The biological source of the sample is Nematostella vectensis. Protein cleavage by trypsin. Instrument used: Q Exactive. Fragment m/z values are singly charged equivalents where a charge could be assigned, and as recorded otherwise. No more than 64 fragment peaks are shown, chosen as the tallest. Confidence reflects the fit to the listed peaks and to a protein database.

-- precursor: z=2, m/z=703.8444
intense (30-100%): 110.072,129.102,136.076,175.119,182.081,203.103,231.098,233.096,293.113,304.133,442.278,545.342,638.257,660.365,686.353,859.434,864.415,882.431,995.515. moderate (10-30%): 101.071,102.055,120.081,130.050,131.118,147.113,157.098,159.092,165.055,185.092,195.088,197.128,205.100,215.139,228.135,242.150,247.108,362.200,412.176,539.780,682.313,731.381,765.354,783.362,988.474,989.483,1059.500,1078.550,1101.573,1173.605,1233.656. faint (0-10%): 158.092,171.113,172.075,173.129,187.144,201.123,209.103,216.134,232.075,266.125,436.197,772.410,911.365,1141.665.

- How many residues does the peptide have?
  It has 12 residues.

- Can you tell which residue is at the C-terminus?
  Residue: tyrosine (Y).

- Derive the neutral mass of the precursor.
  The neutral mass is 1405.674 Da, from (m/z − 1.00728) × 2.

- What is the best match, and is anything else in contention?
  VQESHTTVITEY
Match confidence: very high

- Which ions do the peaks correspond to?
  293.113 (y2-H2O), 882.431 (b8), 136.076 (immonium Y), 182.081 (y1), 995.515 (b9), 110.072 (immonium H), 864.415 (b8-H2O), 102.055 (immonium E), 228.135 (b2), 1078.550 (b10-H2O), 539.780 (b10-H2O 2+), 783.362 (b7), 682.313 (b6), 765.354 (b7-H2O), 101.071 (immonium Q), 412.176 (y3)

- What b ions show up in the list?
  b2, b6, b7, b8 and b9.

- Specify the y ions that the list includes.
  y1 and y3.

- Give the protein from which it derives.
  Uncharacterized protein (NEMVEDRAFT_v1g246748, A7SQE6), residues 49 to 60.